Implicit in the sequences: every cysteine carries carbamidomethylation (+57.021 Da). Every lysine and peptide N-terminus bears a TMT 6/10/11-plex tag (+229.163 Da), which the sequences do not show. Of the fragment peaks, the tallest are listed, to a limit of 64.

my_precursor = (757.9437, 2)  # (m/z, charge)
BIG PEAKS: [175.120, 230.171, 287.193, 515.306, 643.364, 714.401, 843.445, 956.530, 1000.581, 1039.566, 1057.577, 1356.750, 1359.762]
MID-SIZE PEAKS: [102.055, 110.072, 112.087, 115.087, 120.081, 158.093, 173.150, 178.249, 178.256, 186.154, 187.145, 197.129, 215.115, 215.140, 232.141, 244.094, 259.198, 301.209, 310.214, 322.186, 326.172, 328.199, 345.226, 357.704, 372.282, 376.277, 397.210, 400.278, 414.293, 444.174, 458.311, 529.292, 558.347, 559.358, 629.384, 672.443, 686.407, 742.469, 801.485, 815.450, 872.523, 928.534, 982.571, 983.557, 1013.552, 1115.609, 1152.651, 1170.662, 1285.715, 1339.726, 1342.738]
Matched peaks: 175.12 = y1 +R; 232.14 = y2 +G; 345.23 = y3 +I; 458.31 = y4 +I; 559.36 = y5 +T; 672.44 = y6 +I; 801.49 = y7 +E; 872.52 = y8 +A; 1000.58 = y9 +Q; 1115.61 = y10 +D; 287.19 = b1 +G; 400.28 = b2 +I; 515.31 = b3 +D; 643.36 = b4 +Q; 714.40 = b5 +A; 843.45 = b6 +E; 956.53 = b7 +I; 1057.58 = b8 +T; 1170.66 = b9 +I; 158.09 = y1-NH3; 215.12 = y2-NH3; 328.20 = y3-NH3; 982.57 = y9-H2O; 983.56 = y9-NH3; 1039.57 = b8-H2O; 1152.65 = b9-H2O; 259.20 = a1; 372.28 = a2; 686.41 = a5; 815.45 = a6; 928.53 = a7; 187.15 = int(IT-CO); 197.13 = int(IT-H2O); 215.14 = int(IT); 244.09 = int(DQ); 444.17 = int(DQAE); 102.06 = Imm-E; 112.09 = Imm-R-NH3; 230.17 = tag ion
Call: GIDQAEITIIGR (prob. 99%)
Formula: C63[13C]4H116N17[15N]O21
Precursor error: +4.1 ppm
Intensity explained: 71%
Bonds covered: 11 of 11
Source protein: 4Fe-4S ferredoxin, iron-sulfur binding (Dhaf_0257, B8G0Q6)
Organism: Desulfitobacterium hafniense
Observed mass: 1513.873 Da
Order taken from the database: none

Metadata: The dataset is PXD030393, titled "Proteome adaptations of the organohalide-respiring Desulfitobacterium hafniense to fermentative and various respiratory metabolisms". The sample under study is from Desulfitobacterium hafniense DCB-2. The sample: strain: DCB-2; material: cells; extract: OFF-Gel peptide fraction; fraction: 01. The protease here was trypsin. Fragmentation by HCD; spectra measured on Orbitrap Fusion Lumos.